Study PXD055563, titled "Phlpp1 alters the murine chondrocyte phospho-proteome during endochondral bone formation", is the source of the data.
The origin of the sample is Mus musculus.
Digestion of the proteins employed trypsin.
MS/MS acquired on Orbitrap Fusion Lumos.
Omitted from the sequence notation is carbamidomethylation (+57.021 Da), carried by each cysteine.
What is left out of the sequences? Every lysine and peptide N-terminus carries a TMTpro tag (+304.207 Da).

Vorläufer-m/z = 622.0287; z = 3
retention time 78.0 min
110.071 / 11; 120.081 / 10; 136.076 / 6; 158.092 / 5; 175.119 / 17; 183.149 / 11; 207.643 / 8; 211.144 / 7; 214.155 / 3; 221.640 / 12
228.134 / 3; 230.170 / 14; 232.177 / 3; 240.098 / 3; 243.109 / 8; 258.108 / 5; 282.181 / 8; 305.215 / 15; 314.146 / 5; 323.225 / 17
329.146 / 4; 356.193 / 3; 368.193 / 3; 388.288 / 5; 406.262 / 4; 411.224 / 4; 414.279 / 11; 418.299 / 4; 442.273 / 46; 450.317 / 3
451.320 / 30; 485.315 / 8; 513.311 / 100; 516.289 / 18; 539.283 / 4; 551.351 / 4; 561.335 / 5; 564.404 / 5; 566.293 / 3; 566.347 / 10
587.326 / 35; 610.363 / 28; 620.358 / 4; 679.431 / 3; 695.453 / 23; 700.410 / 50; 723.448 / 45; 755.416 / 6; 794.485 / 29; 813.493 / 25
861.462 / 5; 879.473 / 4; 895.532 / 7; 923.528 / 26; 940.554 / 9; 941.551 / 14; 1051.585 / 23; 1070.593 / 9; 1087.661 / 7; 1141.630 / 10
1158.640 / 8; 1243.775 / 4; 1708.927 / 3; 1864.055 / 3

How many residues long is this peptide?
Residue count: 15.

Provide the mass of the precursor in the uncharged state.
The neutral mass is 1863.064 Da, from (m/z − 1.00728) × 3.

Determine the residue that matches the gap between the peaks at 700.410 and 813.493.
Gap: 113.083 | Match: leucine or isoleucine (L/I) | Residue mass: 113.084

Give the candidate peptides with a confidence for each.
HAPLAEQILAGNAVR, probability 99%

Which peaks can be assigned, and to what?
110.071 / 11 immonium H; 120.081 / 10 n/a; 136.076 / 6 n/a; 158.092 / 5 y1-NH3; 175.119 / 17 y1; 183.149 / 11 internal PL-CO; 207.643 / 8 n/a; 211.144 / 7 internal PL; 214.155 / 3 n/a; 221.640 / 12 b1 2+
228.134 / 3 n/a; 230.170 / 14 n/a; 232.177 / 3 n/a; 240.098 / 3 internal EQ-H2O; 243.109 / 8 internal AGN; 258.108 / 5 internal EQ; 282.181 / 8 internal APL; 305.215 / 15 cleaved tag; 314.146 / 5 internal AGNA; 323.225 / 17 n/a
329.146 / 4 internal AEQ; 356.193 / 3 internal LAGN; 368.193 / 3 n/a; 388.288 / 5 n/a; 406.262 / 4 n/a; 411.224 / 4 internal PLAE; 414.279 / 11 a1; 418.299 / 4 n/a; 442.273 / 46 b1; 450.317 / 3 n/a
451.320 / 30 n/a; 485.315 / 8 a2; 513.311 / 100 b2; 516.289 / 18 y5; 539.283 / 4 internal PLAEQ; 551.351 / 4 n/a; 561.335 / 5 n/a; 564.404 / 5 n/a; 566.293 / 3 n/a; 566.347 / 10 n/a
587.326 / 35 y6; 610.363 / 28 b3; 620.358 / 4 n/a; 679.431 / 3 n/a; 695.453 / 23 a4; 700.410 / 50 y7; 723.448 / 45 b4; 755.416 / 6 n/a; 794.485 / 29 b5; 813.493 / 25 y8
861.462 / 5 n/a; 879.473 / 4 n/a; 895.532 / 7 a6; 923.528 / 26 b6; 940.554 / 9 n/a; 941.551 / 14 y9; 1051.585 / 23 b7; 1070.593 / 9 y10; 1087.661 / 7 n/a; 1141.630 / 10 y11
1158.640 / 8 n/a; 1243.775 / 4 n/a; 1708.927 / 3 n/a; 1864.055 / 3 n/a